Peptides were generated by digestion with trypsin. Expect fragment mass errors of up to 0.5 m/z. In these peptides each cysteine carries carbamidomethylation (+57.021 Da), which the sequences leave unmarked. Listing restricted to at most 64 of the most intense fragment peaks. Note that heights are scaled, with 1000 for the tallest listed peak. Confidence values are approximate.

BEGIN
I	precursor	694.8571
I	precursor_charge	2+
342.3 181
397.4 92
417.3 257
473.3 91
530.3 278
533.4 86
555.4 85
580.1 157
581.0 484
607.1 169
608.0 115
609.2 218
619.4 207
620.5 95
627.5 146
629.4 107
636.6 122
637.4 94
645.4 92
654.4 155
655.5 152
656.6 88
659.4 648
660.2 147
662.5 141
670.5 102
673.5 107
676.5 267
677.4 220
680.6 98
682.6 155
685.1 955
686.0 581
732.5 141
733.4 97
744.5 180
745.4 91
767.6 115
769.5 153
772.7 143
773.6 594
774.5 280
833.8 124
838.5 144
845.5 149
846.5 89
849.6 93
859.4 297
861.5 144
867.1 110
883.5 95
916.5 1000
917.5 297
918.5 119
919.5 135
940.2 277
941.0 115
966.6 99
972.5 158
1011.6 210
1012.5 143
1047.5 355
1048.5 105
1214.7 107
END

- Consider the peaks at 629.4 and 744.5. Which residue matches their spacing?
  Observed 115.1, residue mass 115.0, matched to aspartate (D).

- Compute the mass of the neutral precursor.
  M = (m/z − 1.00728) × 2 = 1387.700 Da.

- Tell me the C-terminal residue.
  Arginine [R].

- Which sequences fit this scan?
  IDLMGDDVIEIR
Confidence in the match: 99%

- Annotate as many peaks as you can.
  - 417.3: y3
- 629.4: y5
- 744.5: y6
- 916.5: y8
- 1047.5: y9
- 581.0: y10^2
- 342.3: b3
- 473.3: b4
- 645.4: b6
- 972.5: b9
- 1214.7: b11
- 530.3: y4 or b5
- 859.4: b8 or y7
- 745.4: y6 iso1
- 917.5: y8 iso1
- 1048.5: y9 iso1

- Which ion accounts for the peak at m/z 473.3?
  Ion b4 is the peak at m/z 473.3: the first 4 residues (IDLM), charge 1+.

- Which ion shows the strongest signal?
  The peak at m/z 916.5 belongs to y8, i.e. the last 8 residues (GDDVIEIR), charge 1+.

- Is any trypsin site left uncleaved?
  Missed cleavages: none.